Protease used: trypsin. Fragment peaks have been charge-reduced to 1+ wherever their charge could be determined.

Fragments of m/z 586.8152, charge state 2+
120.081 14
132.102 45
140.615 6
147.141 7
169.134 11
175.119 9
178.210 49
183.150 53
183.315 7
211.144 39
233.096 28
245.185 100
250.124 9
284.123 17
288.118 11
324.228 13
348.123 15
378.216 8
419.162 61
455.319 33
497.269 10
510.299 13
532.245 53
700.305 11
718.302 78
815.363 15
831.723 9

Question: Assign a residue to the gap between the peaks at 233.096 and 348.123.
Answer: Observed 115.027, residue mass 115.027, matched to aspartate (D).

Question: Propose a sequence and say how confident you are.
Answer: MTDAIGEPILL
Confidence: near certain
Close rivals: -

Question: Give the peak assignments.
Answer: y_1 at 132.102, int. PI-CO at 183.150, int. PI at 211.144, b_2 at 233.096, y_2 at 245.185, int. GEP at 284.123, int. TDA at 288.118, int. PIL at 324.228, b_3 at 348.123, b_4 at 419.162, y_4 at 455.319, b_5 at 532.245, b_7-H2O at 700.305, b_7 at 718.302, b_8 at 815.363

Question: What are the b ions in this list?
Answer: b2, b3, b4, b5, b7 and b8.